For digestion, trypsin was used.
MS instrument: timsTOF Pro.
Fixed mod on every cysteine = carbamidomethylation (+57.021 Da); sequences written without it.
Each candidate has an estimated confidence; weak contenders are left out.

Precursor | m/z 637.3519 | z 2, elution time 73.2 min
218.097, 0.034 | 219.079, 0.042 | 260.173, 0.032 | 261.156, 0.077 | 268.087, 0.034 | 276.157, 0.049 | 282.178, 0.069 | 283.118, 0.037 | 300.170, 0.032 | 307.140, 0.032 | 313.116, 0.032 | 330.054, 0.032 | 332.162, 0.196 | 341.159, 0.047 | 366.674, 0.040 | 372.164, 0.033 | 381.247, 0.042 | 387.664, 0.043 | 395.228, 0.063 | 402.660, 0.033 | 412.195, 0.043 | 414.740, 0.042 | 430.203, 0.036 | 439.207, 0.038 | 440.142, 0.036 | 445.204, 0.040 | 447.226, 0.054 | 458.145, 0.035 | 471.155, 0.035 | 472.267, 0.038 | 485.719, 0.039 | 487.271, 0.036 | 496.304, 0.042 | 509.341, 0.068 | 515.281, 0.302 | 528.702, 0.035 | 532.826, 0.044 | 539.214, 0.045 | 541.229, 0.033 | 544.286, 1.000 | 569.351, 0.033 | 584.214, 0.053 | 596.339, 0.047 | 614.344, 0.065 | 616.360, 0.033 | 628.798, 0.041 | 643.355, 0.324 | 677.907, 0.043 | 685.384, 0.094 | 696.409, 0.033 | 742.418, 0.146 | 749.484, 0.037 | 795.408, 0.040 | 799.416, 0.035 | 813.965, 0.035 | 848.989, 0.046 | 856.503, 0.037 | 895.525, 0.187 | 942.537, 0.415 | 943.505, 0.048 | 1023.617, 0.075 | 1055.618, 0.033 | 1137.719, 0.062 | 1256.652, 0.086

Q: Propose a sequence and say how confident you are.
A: M(ox)AISLVVPWGGK [99%]

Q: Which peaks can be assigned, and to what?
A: b(2) at 219.079, y(3) at 261.156, b(3) at 332.162, int PWG at 341.159, y(4)-NH3 at 430.203, y(5) at 544.286, y(6) at 643.355, y(7) at 742.418, y(9) at 942.537, y(10) at 1055.618

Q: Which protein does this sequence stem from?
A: Apolipoprotein B-100 (apoba, A0A1S3SQ44, Salmo salar), residues 1255 to 1266 (shared; other genes: 1).

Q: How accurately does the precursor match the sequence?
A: The calculated value is m/z 637.3523, and the resulting error is -0.6 ppm.